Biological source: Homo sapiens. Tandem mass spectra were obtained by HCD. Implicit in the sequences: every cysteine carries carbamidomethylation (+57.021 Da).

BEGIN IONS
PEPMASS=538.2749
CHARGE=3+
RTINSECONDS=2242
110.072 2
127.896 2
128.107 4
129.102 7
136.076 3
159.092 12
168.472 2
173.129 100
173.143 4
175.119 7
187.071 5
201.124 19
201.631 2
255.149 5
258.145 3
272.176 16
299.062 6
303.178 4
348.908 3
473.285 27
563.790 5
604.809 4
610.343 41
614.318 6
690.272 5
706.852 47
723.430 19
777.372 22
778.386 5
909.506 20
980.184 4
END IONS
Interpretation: TVGQ[+0.9840]TSEWIHGIQR
Estimated probability: 99%
Modified residues: deamidation on Q4 | Formula: C70H109N21O23 | Calculated monoisotopic mass: 1611.8005 Da | Error: +1.5 ppm | Protein match: Scavenger receptor class A member 3 (SCARA3, Q6AZY7) | Observed mass: 1611.803 Da | Residues the ladder does not order: T1-V2, Q4-E7, G11-I12
Identified fragments: 173.13: a2; 706.85: y12^2; 610.34: y5; 473.29: y4; 909.51: y7; 201.12: b2; 723.43: y6; 159.09: W immonium; 175.12: y1; 187.07: internal GQ[+0.9840]; 303.18: y2; 604.81: y10-H2O^2; 258.15: b3; 110.07: H immonium